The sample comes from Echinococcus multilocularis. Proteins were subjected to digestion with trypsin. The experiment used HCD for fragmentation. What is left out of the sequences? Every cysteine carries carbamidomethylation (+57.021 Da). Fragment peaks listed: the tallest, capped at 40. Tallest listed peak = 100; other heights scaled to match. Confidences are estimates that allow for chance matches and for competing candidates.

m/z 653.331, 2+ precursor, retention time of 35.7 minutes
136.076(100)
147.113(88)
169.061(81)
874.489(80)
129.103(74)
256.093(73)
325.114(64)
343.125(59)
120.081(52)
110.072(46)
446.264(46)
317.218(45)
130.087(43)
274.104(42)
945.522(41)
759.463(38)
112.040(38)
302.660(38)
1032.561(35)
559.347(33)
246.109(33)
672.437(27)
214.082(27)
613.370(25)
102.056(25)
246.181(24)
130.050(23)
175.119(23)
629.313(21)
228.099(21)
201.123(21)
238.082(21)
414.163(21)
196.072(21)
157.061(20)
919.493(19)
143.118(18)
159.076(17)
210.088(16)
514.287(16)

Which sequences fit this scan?
[+42.0106]-SGSSADSLLEAVK (99%)

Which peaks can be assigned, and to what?
102.06 [a1] | 129.10 [y1-H2O] | 130.05 [b1] | 130.09 [y1-NH3] | 147.11 [y1] | 159.08 [a2] | 169.06 [b2-H2O] | 201.12 [int SL] | 246.11 [a3] | 246.18 [y2] | 256.09 [b3-H2O] | 274.10 [b3] | 317.22 [y3] | 343.13 [b4-H2O] | 414.16 [b5-H2O] | 446.26 [y4] | 559.35 [y5] | 672.44 [y6] | 759.46 [y7] | 874.49 [y8] | 945.52 [y9] | 1032.56 [y10]

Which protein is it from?
Tropomyosin 2 (tpm2, B8ZWJ6), residues 2 to 14.

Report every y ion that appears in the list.
y1, y2, y3, y4, y5, y6, y7, y8, y9 and y10.